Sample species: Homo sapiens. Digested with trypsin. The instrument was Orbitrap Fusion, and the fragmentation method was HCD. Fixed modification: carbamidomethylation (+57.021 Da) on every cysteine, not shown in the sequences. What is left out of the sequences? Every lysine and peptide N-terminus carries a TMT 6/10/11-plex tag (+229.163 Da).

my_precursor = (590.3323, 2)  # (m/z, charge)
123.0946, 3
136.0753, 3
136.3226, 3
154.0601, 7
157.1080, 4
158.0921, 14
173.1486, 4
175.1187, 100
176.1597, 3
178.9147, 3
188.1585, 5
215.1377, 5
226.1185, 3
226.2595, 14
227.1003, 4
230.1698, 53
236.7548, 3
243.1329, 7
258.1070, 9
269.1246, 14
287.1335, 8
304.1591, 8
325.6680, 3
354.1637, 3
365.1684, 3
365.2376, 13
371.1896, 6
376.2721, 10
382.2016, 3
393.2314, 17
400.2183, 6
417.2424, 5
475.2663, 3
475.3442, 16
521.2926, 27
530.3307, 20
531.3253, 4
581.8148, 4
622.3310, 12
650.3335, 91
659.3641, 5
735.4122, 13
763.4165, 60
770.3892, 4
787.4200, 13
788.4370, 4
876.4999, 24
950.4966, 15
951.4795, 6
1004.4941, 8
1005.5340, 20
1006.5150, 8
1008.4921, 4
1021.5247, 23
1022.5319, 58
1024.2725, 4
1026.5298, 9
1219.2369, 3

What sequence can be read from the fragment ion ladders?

At charge 2+, a precursor m/z of 590.3323 gives a neutral mass of 1178.650 Da.

Start at 19.018 (water plus a proton) and follow the y series from the C-terminus:
y1 175.1187: +156.1009 = R
y2 304.1591: +129.0404 = E
y3 417.2424: +113.0833 = L/I
y4 530.3307: +113.0883 = L/I
y5 659.3641: +129.0334 = E
y6 787.4200: +128.0559 = Q
Step from the last y ion to MH+: 392.24 = Y with the terminal +229.16

b series, N-terminal end first, starting from the mass of a proton (1.007):
b1 393.2314: +392.2241 = Y with the terminal +229.16
b2 521.2926: +128.0612 = Q
b3 650.3335: +129.0409 = E
b4 763.4165: +113.0830 = L/I
b5 876.4999: +113.0834 = L/I
b6 1005.5340: +129.0341 = E
Delta (MH+ - H2O - last b): 156.11 = R

For the matched peptide, YQELLER, the calculated mass is 1178.650 Da. The masses do not tell L from I, so that choice is not read from the ladders.

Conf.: high
Peaks accounted for: 175.1187 (y1), 304.1591 (y2), 417.2424 (y3), 530.3307 (y4), 659.3641 (y5), 787.4200 (y6), 393.2314 (b1), 521.2926 (b2), 650.3335 (b3), 763.4165 (b4), 876.4999 (b5), 1005.5340 (b6), 157.1080 (y1-18), 158.0921 (y1-17), 287.1335 (y2-17), 400.2183 (y3-17), 770.3892 (y6-17), 365.2376 (a1), 622.3310 (a3), 581.8148 (parent-17^2), 215.1377 (int. EL-28), 243.1329 (int. EL), 258.1070 (int. QE), 371.1896 (int. QEL), 136.0753 (imm. Y), 230.1698 (tag ion)